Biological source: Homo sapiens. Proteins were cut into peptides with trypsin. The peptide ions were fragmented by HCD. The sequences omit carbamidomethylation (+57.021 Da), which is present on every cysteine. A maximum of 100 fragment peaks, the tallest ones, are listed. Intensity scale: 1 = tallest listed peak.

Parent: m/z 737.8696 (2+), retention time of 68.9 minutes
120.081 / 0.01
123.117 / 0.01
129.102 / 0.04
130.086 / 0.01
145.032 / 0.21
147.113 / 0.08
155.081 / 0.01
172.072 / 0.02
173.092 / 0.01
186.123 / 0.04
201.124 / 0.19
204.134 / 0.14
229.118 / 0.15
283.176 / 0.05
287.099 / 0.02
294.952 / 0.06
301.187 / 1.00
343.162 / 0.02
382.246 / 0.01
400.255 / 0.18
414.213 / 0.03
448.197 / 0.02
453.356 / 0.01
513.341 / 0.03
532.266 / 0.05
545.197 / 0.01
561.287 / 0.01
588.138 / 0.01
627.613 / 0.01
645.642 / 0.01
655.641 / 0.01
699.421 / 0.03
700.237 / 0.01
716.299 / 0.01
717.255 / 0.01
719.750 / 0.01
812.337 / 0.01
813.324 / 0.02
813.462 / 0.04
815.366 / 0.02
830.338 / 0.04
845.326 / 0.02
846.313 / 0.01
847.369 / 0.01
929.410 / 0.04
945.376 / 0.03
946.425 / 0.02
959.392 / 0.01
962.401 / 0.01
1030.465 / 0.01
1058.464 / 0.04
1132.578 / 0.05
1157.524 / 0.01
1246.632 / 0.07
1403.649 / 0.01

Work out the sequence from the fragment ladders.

Since the precursor at m/z 737.8696 has charge 2+, its neutral mass is 1473.725 Da.

For the y series, read from the C-terminus and start from water plus a proton (19.018):
y1 147.113: +128.095 = K
y2 204.134: +57.021 = G
y3 301.187: +97.053 = P
y4 400.255: +99.068 = V
y5 513.341: +113.086 = L/I
y6 699.421: +186.080 = W
y7 813.462: +114.041 = N
y? 1132.578: +319.116 = a gap (residues unknown)
y? 1246.632: +114.054 = N
MH+ exceeds the last y ion by 228.10, corresponding to a gap that may be D + L/I, or E + V, or M + P, or N + N (this step gives no order)

b series read N-terminus first; origin at a proton (1.007):
b2 229.118: +228.111 = a gap that may be D + L/I, or E + V, or M + P (this step gives no order)
b3 343.162: +114.044 = N
b? 962.401: +619.239 = a gap (residues unknown)

Partial sequence: (228.111 Da)N(319.116 Da)NWLVPGK. Leu and Ile weigh the same, so both are written L.

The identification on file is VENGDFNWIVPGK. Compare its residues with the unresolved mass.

- VE: calculated 228.111, observed 228.111
- GDF: calculated 319.117, observed 319.116
Whole peptide: calculated 1473.725 Da, measured 1473.725.

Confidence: 0.99
Peak assignments: 120.081 -> imm F | 129.102 -> y1-18 | 130.086 -> y1-17 | 147.113 -> y1 | 155.081 -> PG internal | 172.072 -> NG internal | 186.123 -> y2-18 | 201.124 -> a2 | 204.134 -> y2 | 229.118 -> b2 | 283.176 -> y3-18 | 287.099 -> NGD internal | 301.187 -> y3 | 343.162 -> b3 | 382.246 -> y4-18 | 400.255 -> y4 | 414.213 -> NWI internal | 448.197 -> FNW internal | 513.341 -> y5 | 699.421 -> y6 | 813.462 -> y7 | 945.376 -> b8-17 | 962.401 -> b8 | 1058.464 -> b9-17 | 1132.578 -> y10 | 1157.524 -> b10-17 | 1246.632 -> y11